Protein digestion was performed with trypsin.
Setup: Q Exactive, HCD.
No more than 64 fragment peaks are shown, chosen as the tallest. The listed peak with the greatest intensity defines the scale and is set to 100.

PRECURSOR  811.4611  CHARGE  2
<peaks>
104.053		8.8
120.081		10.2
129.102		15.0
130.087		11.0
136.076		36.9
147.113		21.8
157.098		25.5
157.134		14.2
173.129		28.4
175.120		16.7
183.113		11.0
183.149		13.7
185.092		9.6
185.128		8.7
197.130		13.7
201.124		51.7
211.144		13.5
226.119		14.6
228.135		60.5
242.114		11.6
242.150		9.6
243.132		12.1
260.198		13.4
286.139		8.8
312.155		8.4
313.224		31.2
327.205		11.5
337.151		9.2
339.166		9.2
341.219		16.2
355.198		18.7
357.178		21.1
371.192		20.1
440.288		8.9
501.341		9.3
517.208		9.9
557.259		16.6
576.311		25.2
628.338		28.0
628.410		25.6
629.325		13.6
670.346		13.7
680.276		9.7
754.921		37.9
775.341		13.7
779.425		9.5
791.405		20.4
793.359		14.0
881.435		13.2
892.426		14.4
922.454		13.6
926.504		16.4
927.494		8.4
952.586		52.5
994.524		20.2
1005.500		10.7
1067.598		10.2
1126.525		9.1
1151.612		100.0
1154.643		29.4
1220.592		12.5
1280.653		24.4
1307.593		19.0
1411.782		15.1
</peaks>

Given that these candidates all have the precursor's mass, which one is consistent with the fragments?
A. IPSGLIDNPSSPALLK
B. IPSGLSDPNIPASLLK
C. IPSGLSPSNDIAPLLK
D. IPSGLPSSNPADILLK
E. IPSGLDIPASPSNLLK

Chosen: B (IPSGLSDPNIPASLLK). Per candidate, the matched b and y ions number 9 for A, 12 for B, 8 for C, 7 for D and 7 for E.

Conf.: secure, 99%
Peak identities:
129.102,y1-H2O
130.087,y1-NH3
147.113,y1
183.149,a2
211.144,b2
242.114,internal-PSG
260.198,y2
327.205,a4
355.198,b4
557.259,internal-PSGLSD
628.410,y6
670.346,b7
754.921,y15^2
881.435,b9
952.586,y9
994.524,b10
1154.643,y11
1411.782,y14